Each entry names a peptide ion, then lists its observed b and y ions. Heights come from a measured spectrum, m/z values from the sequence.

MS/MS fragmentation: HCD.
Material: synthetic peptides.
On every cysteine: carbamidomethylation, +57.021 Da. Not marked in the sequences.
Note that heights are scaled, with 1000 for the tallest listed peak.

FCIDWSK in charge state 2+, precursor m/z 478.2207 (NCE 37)
147.11:360 y1
234.14:1000 y2
308.11:370 b2
420.22:930 y3
535.25:780 y4
648.34:570 y5
808.37:400 y6

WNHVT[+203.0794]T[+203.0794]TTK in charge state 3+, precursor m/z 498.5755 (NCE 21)
147.11:80 y1
301.13:710 b2
438.19:700 b3
537.26:1000 b4
653.34:190 y4
654.32:120 y8++

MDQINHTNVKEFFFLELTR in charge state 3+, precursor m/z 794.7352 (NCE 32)
175.12:500 y1
247.07:240 b2
375.13:400 b3
389.25:170 y3
518.29:310 y4
631.38:570 y5
655.81:230 b11++
665.36:140 y10++
739.32:140 b6
778.45:990 y6
890.97:120 y14++
925.51:810 y7
947.99:190 y15++
954.41:270 b8
1004.54:140 y16++
1053.48:510 b9
1072.58:940 y8
1126.08:110 y18++
1181.57:110 b10
1201.63:1000 y9
1329.72:250 y10
1542.83:180 y12